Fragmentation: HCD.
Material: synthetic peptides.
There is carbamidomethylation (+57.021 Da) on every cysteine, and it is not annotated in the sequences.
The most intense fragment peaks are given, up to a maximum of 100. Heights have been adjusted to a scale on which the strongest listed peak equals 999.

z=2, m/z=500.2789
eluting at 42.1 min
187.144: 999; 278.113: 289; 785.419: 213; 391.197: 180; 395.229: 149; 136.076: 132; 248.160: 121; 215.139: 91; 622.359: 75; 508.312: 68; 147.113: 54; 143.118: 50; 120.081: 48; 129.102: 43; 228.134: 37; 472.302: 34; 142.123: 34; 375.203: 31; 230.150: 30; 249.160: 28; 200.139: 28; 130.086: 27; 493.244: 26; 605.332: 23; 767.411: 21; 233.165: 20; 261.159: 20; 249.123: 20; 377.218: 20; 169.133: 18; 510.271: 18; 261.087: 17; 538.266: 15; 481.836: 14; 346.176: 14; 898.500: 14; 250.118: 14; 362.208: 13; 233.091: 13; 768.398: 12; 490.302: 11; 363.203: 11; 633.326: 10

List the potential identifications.
TLYNLFTK - 0.99

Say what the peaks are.
187.144	a2+
278.113	internal YN
785.419	y6+
391.197	internal LYN
395.229	y3+
136.076	Imm-Y
248.160	y2+
215.139	b2+
622.359	y5+
508.312	y4+
147.113	y1+
120.081	Imm-F
129.102	y1-H2O+
228.134	internal NL
375.203	internal NLF
230.150	y2-H2O+
200.139	internal NL-CO
130.086	y1-NH3+
605.332	b5+
767.411	y6-H2O+
233.165	internal LF-CO
261.159	internal LF
249.123	internal FT
377.218	y3-H2O+
538.266	internal YNLF
898.500	y7+
250.118	internal YN-CO
362.208	internal LFT
768.398	y6-NH3+
490.302	y4-H2O+

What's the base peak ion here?
mz=187.144; ion=a2+; description=the first 2 residues (TL), charge 1+, minus CO

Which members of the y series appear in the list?
y1, y2, y3, y4, y5, y6 and y7.